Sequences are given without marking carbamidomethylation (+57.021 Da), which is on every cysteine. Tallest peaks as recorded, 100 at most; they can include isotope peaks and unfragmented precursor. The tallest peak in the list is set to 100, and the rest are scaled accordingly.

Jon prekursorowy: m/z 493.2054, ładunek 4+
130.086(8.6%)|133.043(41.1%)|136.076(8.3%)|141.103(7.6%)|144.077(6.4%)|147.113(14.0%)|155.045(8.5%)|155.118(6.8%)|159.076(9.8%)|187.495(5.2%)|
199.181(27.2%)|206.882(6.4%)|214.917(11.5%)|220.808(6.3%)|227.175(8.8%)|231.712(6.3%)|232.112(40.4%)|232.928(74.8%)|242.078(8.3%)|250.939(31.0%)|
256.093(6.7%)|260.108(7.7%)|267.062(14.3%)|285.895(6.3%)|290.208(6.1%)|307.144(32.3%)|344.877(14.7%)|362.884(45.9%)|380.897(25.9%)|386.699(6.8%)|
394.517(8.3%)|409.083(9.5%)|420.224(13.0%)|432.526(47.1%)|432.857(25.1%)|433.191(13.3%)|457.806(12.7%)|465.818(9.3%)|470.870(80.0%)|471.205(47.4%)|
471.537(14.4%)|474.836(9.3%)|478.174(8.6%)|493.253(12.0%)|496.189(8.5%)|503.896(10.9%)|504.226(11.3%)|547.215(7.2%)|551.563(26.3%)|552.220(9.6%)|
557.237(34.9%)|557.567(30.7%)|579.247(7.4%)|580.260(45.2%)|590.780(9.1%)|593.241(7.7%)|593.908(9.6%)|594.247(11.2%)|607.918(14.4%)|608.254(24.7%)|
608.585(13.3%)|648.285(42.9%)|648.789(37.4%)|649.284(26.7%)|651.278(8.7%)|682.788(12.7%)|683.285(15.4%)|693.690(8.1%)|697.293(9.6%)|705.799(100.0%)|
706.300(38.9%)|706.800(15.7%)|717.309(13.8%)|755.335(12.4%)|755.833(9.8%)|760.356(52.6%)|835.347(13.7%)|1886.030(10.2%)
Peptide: NGECVN(+0.98)DRGSYHCICK, 0.99
Modifications: deamidation on N6 | Calculated mass: 1968.7877 Da | Precursor error: +2.4 ppm | Matched intensity: 55% | Backbone bonds with an ion: 10 of 15 | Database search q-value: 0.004 | From protein: Fibrillin-1 (FBN1, P35555) | Protein positions: 2415-2430 | Protein's organism: Homo sapiens | Measured neutral mass: 1968.792 Da | Stretches of unproven order: N1-E3, R8-Y11
Ions assigned: y1-NH3 = 130.086, imm. C(cam) = 133.043, imm. Y = 136.076, a2 = 144.077, y1 = 147.113, b2-NH3 = 155.045, int. CV-CO = 232.112, int. CV = 260.108, y2 = 307.144, y3 = 420.224, y10+++ = 432.526, y10+++ isotope = 432.857, y10+++ 2nd isotope = 433.191, y11+++ = 470.870, y11+++ isotope = 471.205, y11+++ 2nd isotope = 471.537, y12+++ = 503.896, y12+++ isotope = 504.226, y13+++ = 557.237, y13+++ isotope = 557.567, y4 = 580.260, y9++ = 590.780, y10++ = 648.285, y10++ isotope = 648.789, y11-NH3++ = 697.293, y11++ = 705.799, y11++ isotope = 706.300, y11++ 2nd isotope = 706.800, y5 = 717.309, y12++ = 755.335, y12++ isotope = 755.833, y13++ = 835.347

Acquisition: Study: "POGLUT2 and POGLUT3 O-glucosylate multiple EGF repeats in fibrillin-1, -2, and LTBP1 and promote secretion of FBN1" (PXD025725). This sample is of Homo sapiens origin. The sample: strain: HEK293T; material: recombinant protein purified from conditioned medium; genotype: wild type; protein: FBN1 C-terminal fragment. Proteolytic enzyme: trypsin. Instrument used: Q Exactive. Fragmentation used: HCD.